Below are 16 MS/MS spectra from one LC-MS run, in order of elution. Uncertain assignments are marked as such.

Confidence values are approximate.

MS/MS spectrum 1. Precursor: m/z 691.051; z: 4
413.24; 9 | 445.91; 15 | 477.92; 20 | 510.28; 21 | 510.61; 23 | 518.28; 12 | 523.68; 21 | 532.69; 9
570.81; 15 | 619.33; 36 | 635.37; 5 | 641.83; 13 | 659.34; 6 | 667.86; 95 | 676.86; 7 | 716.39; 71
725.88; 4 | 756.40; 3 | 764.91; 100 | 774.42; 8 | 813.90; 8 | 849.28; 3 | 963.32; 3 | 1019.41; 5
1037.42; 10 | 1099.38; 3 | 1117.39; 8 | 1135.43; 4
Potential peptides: {"S[+79.9663]HSGTSPDNTAPPPPPPRPQPSHS[+79.9663]R": "very low, 30%", "S[+79.9663]HSGTSPDNTAPPPPPPRPQPS[+79.9663]HSR": "very low, 25%", "SHSGTS[+79.9663]PDNTAPPPPPPRPQPSHS[+79.9663]R": "very low, 10%", "SHSGTS[+79.9663]PDNTAPPPPPPRPQPS[+79.9663]HSR": "very low, 10%"}
Annotated peaks, assuming the first: 523.68: b10-H2O++, 532.69: b10++, 570.81: y10-H3PO4++, 619.33: y11-H3PO4++, 667.86: y12-H3PO4++, 716.39: y13-H3PO4++, 764.91: y14-H3PO4++, 813.90: y14++, 849.28: b8+, 963.32: b9+, 1037.42: b11-H3PO4+, 1117.39: b11-H2O+

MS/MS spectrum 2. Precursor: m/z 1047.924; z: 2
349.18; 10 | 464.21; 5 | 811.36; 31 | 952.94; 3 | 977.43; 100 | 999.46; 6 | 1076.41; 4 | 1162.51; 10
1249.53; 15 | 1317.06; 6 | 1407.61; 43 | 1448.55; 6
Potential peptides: {"GGTTSWGTSGQPS[+79.9663]PSYDSSR": "high, 90%"}
Annotated peaks: 349.18: y3+, 464.21: y4+, 811.36: y7+, 977.43: y9-H3PO4+, 1162.51: y11-H3PO4+, 1249.53: y12-H3PO4+, 1407.61: y14-H3PO4+, 1448.55: y13+

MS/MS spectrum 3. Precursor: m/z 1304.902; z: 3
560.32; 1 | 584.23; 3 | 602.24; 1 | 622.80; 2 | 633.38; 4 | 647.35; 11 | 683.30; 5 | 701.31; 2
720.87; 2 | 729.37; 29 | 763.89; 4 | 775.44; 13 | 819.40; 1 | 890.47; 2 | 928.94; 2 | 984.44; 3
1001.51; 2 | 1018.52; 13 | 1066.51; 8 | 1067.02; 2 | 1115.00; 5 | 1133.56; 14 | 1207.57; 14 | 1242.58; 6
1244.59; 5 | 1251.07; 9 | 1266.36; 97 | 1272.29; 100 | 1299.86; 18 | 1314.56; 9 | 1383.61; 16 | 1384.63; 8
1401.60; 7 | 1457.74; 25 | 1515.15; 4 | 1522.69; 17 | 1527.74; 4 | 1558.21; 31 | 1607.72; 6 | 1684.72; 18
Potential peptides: {"EGETQGVAFEHESPADFQNSQS[+79.9663]PVQDQDKSQLSGR": "high, 85%", "EGETQGVAFEHESPADFQNS[+79.9663]QSPVQDQDKSQLSGR": "very low, 5%"}
Annotated peaks, assuming the first: 560.32: y5+, 584.23: b6-H2O+, 602.24: b6+, 622.80: y11-NH3++, 647.35: y6+, 683.30: b7-H2O+, 701.31: b7+, 720.87: y13-NH3++, 729.37: y13++, 763.89: y14-H3PO4++, 775.44: y7+, 890.47: y8+, 1001.51: y9-NH3+, 1018.52: y9+, 1115.00: y19++, 1133.56: y10+, 1207.57: y22-H3PO4++, 1244.59: y11-NH3+, 1251.07: y23-H3PO4++, 1314.56: b12+, 1401.60: b13+, 1457.74: y13+, 1607.72: y14-NH3+, 1684.72: b16+

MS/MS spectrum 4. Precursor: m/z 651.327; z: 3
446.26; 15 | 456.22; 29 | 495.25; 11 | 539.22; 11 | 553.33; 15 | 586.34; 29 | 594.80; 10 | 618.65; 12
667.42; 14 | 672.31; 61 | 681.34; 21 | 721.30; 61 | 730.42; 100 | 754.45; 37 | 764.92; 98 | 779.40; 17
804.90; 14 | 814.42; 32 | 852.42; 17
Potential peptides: {"VKS[+79.9663]PVSLTAHSLIGAS[+79.9663]PK": "high, 85%"}
Annotated peaks: 446.26: y9-H3PO4++, 495.25: y9++, 539.22: y5+, 667.42: y7-H3PO4+, 681.34: y13++, 730.42: y15-H3PO4++, 754.45: y8-H3PO4+, 779.40: y15++, 852.42: y8+

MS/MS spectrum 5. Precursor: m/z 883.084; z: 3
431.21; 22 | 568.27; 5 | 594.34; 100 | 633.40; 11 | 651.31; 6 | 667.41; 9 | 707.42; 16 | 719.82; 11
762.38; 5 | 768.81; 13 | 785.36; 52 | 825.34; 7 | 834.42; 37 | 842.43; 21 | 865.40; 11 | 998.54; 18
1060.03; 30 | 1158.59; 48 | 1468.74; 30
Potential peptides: {"[-17.0265]-QHS[+79.9663]LPSSEHLGADGGLYQIPPQPR": "high, 85%"}
Annotated peaks: 431.21: b4-H3PO4+, 594.34: y5+, 707.42: y6+, 719.82: b15-H3PO4++, 768.81: b15++, 825.34: b16++, 998.54: y8+, 1060.03: y20++, 1468.74: y14+

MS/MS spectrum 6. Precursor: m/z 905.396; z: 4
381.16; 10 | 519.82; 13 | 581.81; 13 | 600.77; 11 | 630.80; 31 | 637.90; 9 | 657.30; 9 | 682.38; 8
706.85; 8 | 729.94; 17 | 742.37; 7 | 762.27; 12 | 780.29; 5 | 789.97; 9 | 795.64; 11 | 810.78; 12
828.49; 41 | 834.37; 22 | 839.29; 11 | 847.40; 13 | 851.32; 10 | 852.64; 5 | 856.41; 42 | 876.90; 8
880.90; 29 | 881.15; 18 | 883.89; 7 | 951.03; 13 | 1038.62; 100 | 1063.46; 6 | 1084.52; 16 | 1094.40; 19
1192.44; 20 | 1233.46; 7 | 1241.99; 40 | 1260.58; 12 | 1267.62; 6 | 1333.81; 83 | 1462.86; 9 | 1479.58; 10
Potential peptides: {"NHETDGGS[+79.9663]AHGDDDDDGPHFEPVVPLPDKIEVK": "low, 55%", "NHET[+79.9663]DGGSAHGDDDDDGPHFEPVVPLPDKIEVK": "very low, 35%"}
Annotated peaks, assuming the first: 381.16: b3+, 519.82: y9++, 682.38: internal-PDKIEV, 780.29: b8-H3PO4+, 810.78: b16-H3PO4++, 828.49: y7+, 839.29: b17-H3PO4++, 851.32: b9-H3PO4+, 880.90: precursor-H3PO4++++, 881.15: precursor-H3PO4++++ isotope, 951.03: y17++, 1038.62: y9+, 1094.40: b21-H3PO4++, 1192.44: b23-H3PO4++, 1241.99: b24-H3PO4++, 1333.81: y12+, 1462.86: y13+

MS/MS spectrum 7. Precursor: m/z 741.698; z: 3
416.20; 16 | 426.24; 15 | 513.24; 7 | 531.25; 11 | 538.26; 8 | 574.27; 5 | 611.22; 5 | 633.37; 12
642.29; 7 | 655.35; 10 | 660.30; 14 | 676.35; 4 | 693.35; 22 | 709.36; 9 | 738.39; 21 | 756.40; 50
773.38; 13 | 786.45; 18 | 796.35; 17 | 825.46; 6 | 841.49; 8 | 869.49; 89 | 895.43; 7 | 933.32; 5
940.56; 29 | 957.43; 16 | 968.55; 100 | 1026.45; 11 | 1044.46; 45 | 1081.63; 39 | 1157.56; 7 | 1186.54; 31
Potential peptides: {"RQQLETLVLSS[+79.9663]DLEDGSPR": "high, 85%"}
Annotated peaks: 426.24: b7-H2O++, 513.24: y5-H2O+, 531.25: y5+, 642.29: y6-H2O+, 655.35: b5+, 660.30: y6+, 738.39: b6-H2O+, 756.40: b6+, 773.38: y7+, 841.49: a7+, 869.49: b7+, 895.43: b15-H2O++, 940.56: a8+, 957.43: y9-H3PO4+, 968.55: b8+, 1044.46: y10-H3PO4+, 1081.63: b9+, 1157.56: y11-H3PO4+

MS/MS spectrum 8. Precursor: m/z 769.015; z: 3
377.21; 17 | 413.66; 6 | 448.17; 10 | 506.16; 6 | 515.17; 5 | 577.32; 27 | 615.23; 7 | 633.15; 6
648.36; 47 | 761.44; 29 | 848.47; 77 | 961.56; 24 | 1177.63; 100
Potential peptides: {"C[+57.0215]STAGSS[+79.9663]PNSVSELSLASLTEK": "low, 50%", "C[+57.0215]STAGS[+79.9663]SPNSVSELSLASLTEK": "very low, 15%", "C[+57.0215]S[+79.9663]TAGSSPNSVSELSLASLTEK": "very low, 10%", "C[+57.0215]STAGSSPNS[+79.9663]VSELSLASLTEK": "very low, 5%"}
Annotated peaks, assuming the first: 577.32: y5+, 648.36: y6+, 761.44: y7+, 848.47: y8+, 961.56: y9+, 1177.63: y11+

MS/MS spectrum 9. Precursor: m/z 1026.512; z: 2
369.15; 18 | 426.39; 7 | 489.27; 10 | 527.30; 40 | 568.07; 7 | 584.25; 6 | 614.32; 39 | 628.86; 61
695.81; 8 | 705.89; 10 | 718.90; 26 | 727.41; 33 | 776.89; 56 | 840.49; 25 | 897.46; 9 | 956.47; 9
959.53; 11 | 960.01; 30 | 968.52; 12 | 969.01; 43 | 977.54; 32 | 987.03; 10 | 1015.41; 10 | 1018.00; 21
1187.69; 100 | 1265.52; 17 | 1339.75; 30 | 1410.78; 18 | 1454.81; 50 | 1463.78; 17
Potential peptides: {"EAGELPTS[+79.9663]PLHLLSPGTPR": "high, 90%"}
Annotated peaks: 489.27: y9++, 527.30: y5+, 614.32: y6+, 628.86: y12-H3PO4++, 727.41: y7+, 776.89: y14++, 840.49: y8+, 959.53: y9-H2O+, 977.54: y9+, 1018.00: precursor-NH3++, 1187.69: y11+, 1454.81: y14-H3PO4+

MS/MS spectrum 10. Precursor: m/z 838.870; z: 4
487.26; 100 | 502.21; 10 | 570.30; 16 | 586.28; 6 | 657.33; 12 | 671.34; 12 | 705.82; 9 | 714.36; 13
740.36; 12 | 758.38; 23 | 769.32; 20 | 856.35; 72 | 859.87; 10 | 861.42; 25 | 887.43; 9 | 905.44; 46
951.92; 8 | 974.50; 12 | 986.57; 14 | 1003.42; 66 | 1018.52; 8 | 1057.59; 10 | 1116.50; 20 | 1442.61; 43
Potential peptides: {"TVAISDAAQLPHDYC[+57.0215]TT[+79.9663]PGGTLFSTT[+79.9663]PGGTR": "very low, 15%", "TVAISDAAQLPHDY[+79.9663]C[+57.0215]TTPGGTLFSTT[+79.9663]PGGTR": "very low, 15%", "TVAIS[+79.9663]DAAQLPHDYC[+57.0215]TTPGGTLFSTT[+79.9663]PGGTR": "very low, 10%", "T[+79.9663]VAISDAAQLPHDYC[+57.0215]TTPGGTLFSTT[+79.9663]PGGTR": "very low, 10%"}
Annotated peaks, assuming the first: 487.26: y5+, 502.21: y9++, 570.30: y6-H3PO4+, 671.34: y7-H3PO4+, 705.82: y14-H2O++, 758.38: y8-H3PO4+, 769.32: y7+, 856.35: y8+, 905.44: y9-H3PO4+, 1003.42: y9+, 1018.52: y10-H3PO4+, 1116.50: y10+

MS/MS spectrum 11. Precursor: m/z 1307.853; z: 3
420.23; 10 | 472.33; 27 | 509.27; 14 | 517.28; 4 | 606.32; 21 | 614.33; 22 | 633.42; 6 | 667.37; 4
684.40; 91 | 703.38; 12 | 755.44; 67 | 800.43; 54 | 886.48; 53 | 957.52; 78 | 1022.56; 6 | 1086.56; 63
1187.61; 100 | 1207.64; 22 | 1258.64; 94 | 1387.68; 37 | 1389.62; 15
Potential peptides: {"IDEPST[+79.9663]PYHSMMGDDEDAC[+57.0215]SDTEATEAMAPDILAR": "very low, 35%", "IDEPSTPYHSMMGDDEDAC[+57.0215]S[+79.9663]DTEATEAMAPDILAR": "very low, 20%", "IDEPS[+79.9663]TPYHSMMGDDEDAC[+57.0215]SDTEATEAMAPDILAR": "very low, 20%", "IDEPSTPYHS[+79.9663]MMGDDEDAC[+57.0215]SDTEATEAMAPDILAR": "very low, 15%"}
Annotated peaks, assuming the first: 472.33: y4+, 667.37: y6-NH3+, 684.40: y6+, 755.44: y7+, 886.48: y8+, 957.52: y9+, 1086.56: y10+, 1187.61: y11+, 1258.64: y12+, 1387.68: y13+

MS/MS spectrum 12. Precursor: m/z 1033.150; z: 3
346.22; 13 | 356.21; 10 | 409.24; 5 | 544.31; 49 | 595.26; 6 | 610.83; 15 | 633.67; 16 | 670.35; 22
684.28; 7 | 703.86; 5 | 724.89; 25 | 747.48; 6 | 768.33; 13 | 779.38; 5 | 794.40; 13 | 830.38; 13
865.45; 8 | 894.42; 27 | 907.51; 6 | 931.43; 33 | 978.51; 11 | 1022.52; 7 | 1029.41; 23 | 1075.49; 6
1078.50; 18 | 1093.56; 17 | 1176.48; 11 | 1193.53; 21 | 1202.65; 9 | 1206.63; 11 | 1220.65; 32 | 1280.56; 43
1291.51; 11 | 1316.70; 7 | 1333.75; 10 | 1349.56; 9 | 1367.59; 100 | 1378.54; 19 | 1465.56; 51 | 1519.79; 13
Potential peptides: {"ELLAKPIGPDDAIDALSSDFTC[+57.0215]GS[+79.9663]PTAAGK": "high, 90%"}
Annotated peaks: 409.24: b4-H2O+, 544.31: y6+, 610.83: b12++, 670.35: y8-H3PO4+, 724.89: b14++, 747.48: b7-H2O+, 768.33: y8+, 830.38: y9-H3PO4+, 931.43: y10-H3PO4+, 1029.41: y10+, 1078.50: y11-H3PO4+, 1176.48: y11+, 1193.53: y12-H3PO4+, 1202.65: b12-H2O+, 1220.65: b12+, 1280.56: y13-H3PO4+, 1291.51: y12+, 1316.70: b13-NH3+, 1333.75: b13+, 1367.59: y14-H3PO4+, 1378.54: y13+, 1465.56: y14+, 1519.79: b15+

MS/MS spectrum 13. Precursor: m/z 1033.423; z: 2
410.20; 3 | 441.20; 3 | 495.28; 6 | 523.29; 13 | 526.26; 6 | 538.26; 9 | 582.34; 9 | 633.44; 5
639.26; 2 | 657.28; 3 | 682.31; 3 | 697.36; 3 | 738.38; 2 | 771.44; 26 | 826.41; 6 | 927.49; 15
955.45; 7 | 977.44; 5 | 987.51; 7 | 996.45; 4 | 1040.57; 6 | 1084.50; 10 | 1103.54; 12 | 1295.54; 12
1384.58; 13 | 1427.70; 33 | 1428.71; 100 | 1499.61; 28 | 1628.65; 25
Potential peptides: {"NLLEDDS[+79.9663]DEEEDFFLR": "high, 90%"}
Annotated peaks: 582.34: y4+, 697.36: y5+, 826.41: y6+, 955.45: y7+, 1084.50: y8+

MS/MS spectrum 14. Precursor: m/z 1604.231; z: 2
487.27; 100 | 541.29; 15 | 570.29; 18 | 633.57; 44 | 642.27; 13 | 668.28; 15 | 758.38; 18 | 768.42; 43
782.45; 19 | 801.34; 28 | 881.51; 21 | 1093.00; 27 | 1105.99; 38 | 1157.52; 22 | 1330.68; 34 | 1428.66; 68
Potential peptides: {"VVLGDGVQLPPGDYS[+79.9663]TTPGGTLFSTT[+79.9663]PGGTR": "very low, 20%", "VVLGDGVQLPPGDYSTT[+79.9663]PGGTLFSTT[+79.9663]PGGTR": "very low, 15%", "VVLGDGVQLPPGDY[+79.9663]STTPGGTLFSTT[+79.9663]PGGTR": "very low, 5%"}
Annotated peaks, assuming the first: 487.27: y5+, 541.29: b6+, 570.29: y6-H3PO4+, 668.28: y6+, 758.38: y8-H3PO4+, 768.42: b8+, 881.51: b9+, 1330.68: y14-H3PO4+, 1428.66: y14+

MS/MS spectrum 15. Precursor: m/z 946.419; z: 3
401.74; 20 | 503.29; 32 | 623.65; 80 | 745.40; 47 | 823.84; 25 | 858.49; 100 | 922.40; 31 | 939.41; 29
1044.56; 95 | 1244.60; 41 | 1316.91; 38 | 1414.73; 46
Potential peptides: {"SISQDSLDELS[+79.9663]MEDYWIELENIK": "very low, 15%", "SISQDSLDELSMEDY[+79.9663]WIELENIK": "very low, 15%", "SISQDS[+79.9663]LDELSMEDYWIELENIK": "very low, 10%", "S[+79.9663]ISQDSLDELSMEDYWIELENIK": "very low, 10%"}
Annotated peaks, assuming the first: 503.29: y4+, 745.40: y6+, 858.49: y7+, 1044.56: y8+

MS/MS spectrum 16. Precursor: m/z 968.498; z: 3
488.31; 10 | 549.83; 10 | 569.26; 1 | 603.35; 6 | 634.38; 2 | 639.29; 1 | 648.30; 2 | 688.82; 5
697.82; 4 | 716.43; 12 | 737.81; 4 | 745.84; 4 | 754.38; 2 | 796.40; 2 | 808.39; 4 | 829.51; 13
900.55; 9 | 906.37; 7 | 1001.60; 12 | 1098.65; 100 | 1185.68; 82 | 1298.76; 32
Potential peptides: {"VEEAS[+79.9663]PGRPSSVDTLLSPTALIDSILR": "high, 85%"}
Annotated peaks: 549.83: y10++, 603.35: y5+, 697.82: b14-H3PO4++, 716.43: y6+, 737.81: b14-H2O++, 808.39: b8-H3PO4+, 829.51: y7+, 900.55: y8+, 906.37: b8+, 1001.60: y9+, 1098.65: y10+, 1185.68: y11+, 1298.76: y12+

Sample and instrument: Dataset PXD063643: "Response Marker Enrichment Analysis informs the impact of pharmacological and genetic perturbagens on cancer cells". Taxon: Homo sapiens. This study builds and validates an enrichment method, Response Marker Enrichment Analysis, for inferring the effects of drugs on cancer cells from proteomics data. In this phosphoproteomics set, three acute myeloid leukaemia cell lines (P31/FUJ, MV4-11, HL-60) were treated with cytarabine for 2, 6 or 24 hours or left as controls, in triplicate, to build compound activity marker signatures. Sample conditions: strain: MV4-11; material: acute myeloid leukaemia cell line cells; health: acute myeloid leukaemia; extract: phosphopeptide enrichment (TiO2). The protease used was trypsin. The instrument used was Q Exactive.